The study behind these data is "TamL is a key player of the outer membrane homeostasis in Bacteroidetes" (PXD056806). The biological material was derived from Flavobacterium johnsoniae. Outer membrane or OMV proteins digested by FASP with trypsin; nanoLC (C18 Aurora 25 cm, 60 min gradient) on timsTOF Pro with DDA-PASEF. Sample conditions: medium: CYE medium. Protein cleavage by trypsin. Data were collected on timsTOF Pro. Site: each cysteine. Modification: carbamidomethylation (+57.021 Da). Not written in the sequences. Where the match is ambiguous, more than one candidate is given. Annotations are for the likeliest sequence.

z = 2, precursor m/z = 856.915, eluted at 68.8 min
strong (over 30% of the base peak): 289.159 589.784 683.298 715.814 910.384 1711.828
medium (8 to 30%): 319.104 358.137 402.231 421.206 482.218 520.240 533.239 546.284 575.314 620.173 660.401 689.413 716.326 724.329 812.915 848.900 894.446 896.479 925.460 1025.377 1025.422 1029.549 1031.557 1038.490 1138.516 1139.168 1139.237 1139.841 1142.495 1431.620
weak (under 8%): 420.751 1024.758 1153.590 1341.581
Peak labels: 289.159 = y2, 533.239 = y4, 910.384 = y7, 1025.422 = y8, 1138.516 = y9, 575.314 = b5
Possible sequences:
#1 GIIYQIDFETEDNR [fairly confident, 90%]
Calculated mass: 1711.8053 Da
Matched intensity: 17%
Backbone bonds with an ion: 5 of 13
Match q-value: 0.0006
Residues whose order the peaks leave open: G1-Q5, F8-T10, E11-D12, N13-R14